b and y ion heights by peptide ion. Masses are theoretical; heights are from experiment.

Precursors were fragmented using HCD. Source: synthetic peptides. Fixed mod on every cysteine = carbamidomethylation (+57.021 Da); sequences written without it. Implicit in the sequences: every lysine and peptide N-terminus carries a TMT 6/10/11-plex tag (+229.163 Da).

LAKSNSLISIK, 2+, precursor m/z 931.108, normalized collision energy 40
1518.9619,20 <y10>
1485.9404,30 <b10>
1447.9248,20 <y9>
1372.8564,90 <b9>
1285.8243,130 <b8>
1172.7404,210 <b7>
1090.6670,70 <y8>
1059.6562,180 <b6>
1003.6349,30 <y7>
972.6243,160 <b5>
889.5920,50 <y6>
858.5813,60 <b4>
802.5599,70 <y5>
771.5493,240 <b3>
759.9846,60 <y10^2>
724.4661,50 <y9^2>
689.4759,150 <y4>
686.9318,80 <b9^2>
643.4158,90 <b8^2>
586.8738,220 <b7^2>
576.3918,490 <y3>
530.3318,210 <b6^2>
489.3598,260 <y2>
486.8158,70 <b5^2>
414.2914,290 <b2>
376.2757,999 <y1>
343.2543,500 <b1>

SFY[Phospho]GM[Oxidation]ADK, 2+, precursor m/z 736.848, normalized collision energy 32
1156.4948,60 <y7>
1097.4213,170 <b7>
982.3943,30 <b6>
911.3572,30 <b5>
766.3967,60 <y5>
764.3218,40 <b4>
709.3752,20 <y4>
707.3003,130 <b3>
562.3398,120 <y3>
491.3027,100 <y2>
464.2707,130 <b2>
376.2757,999 <y1>
317.2022,320 <b1>

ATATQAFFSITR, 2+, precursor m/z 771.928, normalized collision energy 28
1368.7361,250 <b11>
1267.6884,110 <b10>
1242.6477,879 <y11>
1154.6044,370 <b9>
1141.6000,410 <y10>
1070.5629,460 <y9>
1067.5723,370 <b8>
969.5153,200 <y8>
920.5039,699 <b7>
841.4567,350 <y7>
773.4355,819 <b6>
770.4196,240 <y6>
702.3984,360 <b5>
623.3511,170 <y5>
476.2827,150 <y4>
473.2921,559 <b3>
402.2550,500 <b2>
389.2507,130 <y3>
301.2073,999 <b1>
276.1666,140 <y2>
175.1190,769 <y1>

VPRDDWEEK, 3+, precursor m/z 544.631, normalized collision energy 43
1127.5682,20 <b7>
1050.4941,30 <y6>
935.4672,60 <y5>
820.4402,290 <y4>
812.4464,70 <b5>
697.4194,20 <b4>
652.3276,160 <y8^2>
634.3609,330 <y3>
628.8091,60 <b8^2>
564.2878,100 <b7^2>
505.3183,420 <y2>
499.7665,30 <b6^2>
406.7268,999 <b5^2>
376.2757,480 <y1>
349.2133,350 <b4^2>
329.2386,599 <b1>
291.6999,130 <b3^2>

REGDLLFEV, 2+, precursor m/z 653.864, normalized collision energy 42
913.5305,110 <b6>
800.4464,150 <b5>
687.3623,350 <b4>
595.3243,20 <b8^2>
530.8030,70 <b7^2>
515.3139,20 <b2>
457.2689,190 <b6^2>
400.7268,220 <b5^2>
386.2713,30 <b1>
344.1848,999 <b4^2>
118.0863,50 <y1>

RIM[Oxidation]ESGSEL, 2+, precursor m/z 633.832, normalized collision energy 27
1135.5615,20 <b8>
1006.5189,30 <b7>
919.4869,20 <b6>
862.4654,10 <b5>
775.4333,10 <b4>
646.3908,20 <b3>
621.2726,20 <y6>
568.2844,999 <b8^2>
503.7631,100 <b7^2>
499.3554,10 <b2>
492.2300,30 <y5>
460.2471,30 <b6^2>
431.7363,50 <b5^2>
388.2203,140 <b4^2>
386.2713,50 <b1>
348.1765,20 <y3>
261.1445,40 <y2>
132.1019,50 <y1>

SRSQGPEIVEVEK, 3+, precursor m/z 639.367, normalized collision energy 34
1540.8169,20 <b12>
1312.7058,80 <b10>
1183.6632,30 <b9>
1084.5948,80 <b8>
971.5108,310 <b7>
945.5818,60 <y6>
842.4682,10 <b6>
832.4977,220 <y5>
770.9120,30 <b12^2>
745.4154,40 <b5>
733.4293,340 <y4>
706.3907,50 <b11^2>
688.3940,20 <b4>
656.8566,270 <b10^2>
604.3867,300 <y3>
592.3353,170 <b9^2>
560.3354,50 <b3>
542.8011,310 <b8^2>
505.3183,380 <y2>
486.2590,999 <b7^2>
473.3033,30 <b2>
421.7377,90 <b6^2>
376.2757,380 <y1>
373.2113,60 <b5^2>
344.7006,30 <b4^2>
317.2022,20 <b1>
280.6713,30 <b3^2>
237.1553,50 <b2^2>